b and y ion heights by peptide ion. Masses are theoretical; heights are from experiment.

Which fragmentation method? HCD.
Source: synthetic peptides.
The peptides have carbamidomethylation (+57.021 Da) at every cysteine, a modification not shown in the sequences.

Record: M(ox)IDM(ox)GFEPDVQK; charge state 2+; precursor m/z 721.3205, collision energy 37
147.1128 241 y1
261.1267 199 b2
275.1714 254 y2
374.2398 306 y3
376.1537 281 b3
489.2667 71 y4
523.1891 22 b4
580.2106 28 b5
586.3195 999 y5
715.3621 122 y6
727.2789 25 b6
856.3215 25 b7
862.4305 58 y7
919.4520 226 y8
1066.4874 31 y9
1068.4012 10 b9
1181.5143 52 y10

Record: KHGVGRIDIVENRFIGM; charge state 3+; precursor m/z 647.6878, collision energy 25
150.0583 82 y1
207.0798 59 y2
266.1612 121 b2
432.2459 71 b8++
488.7880 64 b9++
538.3222 26 b10++
737.3763 34 y6
760.4061 69 y13++
809.9403 48 y14++
838.4510 999 y15++
866.4189 62 y7
867.9918 66 b15++
906.9805 583 y16++
965.4873 32 y8
1078.5714 68 y9

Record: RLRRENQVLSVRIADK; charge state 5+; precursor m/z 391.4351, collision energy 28
147.1128 677 y1
194.8031 38 b4+++
223.6341 20 y4++
237.8173 265 b5+++
262.1397 170 y2
275.8316 286 b6+++
291.7010 92 b4++
318.5178 937 b7+++
333.1768 194 y3
351.2189 180 y6++
351.5406 869 b8+++
356.2223 52 b5++
389.2353 802 b9+++
394.7349 799 y7++
413.2437 659 b6++
418.2459 539 b10+++
446.2609 207 y4
451.2769 999 y8++
477.2730 340 b7++
500.8111 120 y9++
503.3025 159 b12+++
526.8073 287 b8++
540.9971 31 b13+++
564.6761 120 b14+++
583.3492 266 b9++
602.3621 45 y5
603.0185 96 b15+++
621.8619 26 y11++
626.8653 43 b10++
676.3995 26 b11++
701.4304 40 y6
788.4625 121 y7
901.5466 38 y8